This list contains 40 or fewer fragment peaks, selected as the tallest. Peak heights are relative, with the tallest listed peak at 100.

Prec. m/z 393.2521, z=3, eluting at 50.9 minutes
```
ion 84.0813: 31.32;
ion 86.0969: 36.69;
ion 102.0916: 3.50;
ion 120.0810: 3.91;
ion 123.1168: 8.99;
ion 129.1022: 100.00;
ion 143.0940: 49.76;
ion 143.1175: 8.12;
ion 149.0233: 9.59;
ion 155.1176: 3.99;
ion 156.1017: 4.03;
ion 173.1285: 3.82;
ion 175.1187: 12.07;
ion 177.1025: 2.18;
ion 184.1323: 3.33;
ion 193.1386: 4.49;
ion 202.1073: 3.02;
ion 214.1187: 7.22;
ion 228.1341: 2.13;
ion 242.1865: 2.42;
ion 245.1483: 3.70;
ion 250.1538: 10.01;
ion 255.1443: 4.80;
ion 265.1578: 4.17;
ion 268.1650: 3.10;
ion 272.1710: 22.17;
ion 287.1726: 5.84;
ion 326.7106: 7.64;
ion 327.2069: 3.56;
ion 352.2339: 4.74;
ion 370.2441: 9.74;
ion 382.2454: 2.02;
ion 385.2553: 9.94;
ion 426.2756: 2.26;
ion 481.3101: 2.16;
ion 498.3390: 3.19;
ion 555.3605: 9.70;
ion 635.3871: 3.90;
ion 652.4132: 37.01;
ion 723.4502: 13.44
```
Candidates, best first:
1. [Carbamidomethyl]-VGLKAPGIIPR (70%)
Assigned peaks: 84.08 immonium K-NH3, 86.10 immonium L/I, 129.10 a1+, 175.12 y1+, 214.12 b2+, 242.19 int(LK), 255.14 y2-NH3+, 268.17 int(PGI), 272.17 y2+, 326.71 y6++, 370.24 int(GLKA), 385.26 y3+, 426.28 y8++, 481.31 y4-NH3+, 498.34 y4+, 555.36 y5+, 635.39 y6-NH3+, 652.41 y6+, 723.45 y7+

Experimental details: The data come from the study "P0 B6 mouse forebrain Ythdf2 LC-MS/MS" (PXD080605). The origin of the sample is Mus musculus. The study identifies proteins that interact with the m6A reader Ythdf2 in newborn (P0) mouse forebrain, and asks how m6A loss changes these interactions. Forebrain lysates from Mettl14 Nestin-Cre conditional knockout and wild-type mice were immunoprecipitated with an anti-Ythdf2 antibody or with control IgG, and the bound proteins were analysed by LC-MS/MS. Forebrain lysate co-immunoprecipitated with Ythdf2 antibody or IgG on Protein A/G Dynabeads; SDS-PAGE, in-gel reduction, alkylation and trypsin/Lys-C digestion; C18 cleanup; nanoLC (PepMap C18, 50 cm) on a Q Exactive Plus. Sample conditions: strain: C57BL/6; material: forebrain; time: postnatal day 0; genotype: wild type; treatment: Ythdf2 antibody pull-down; extract: co-immunoprecipitation, in-gel digest. Protein digestion was performed with trypsin. The fragmentation method was HCD, and the measurements were made on Q Exactive Plus.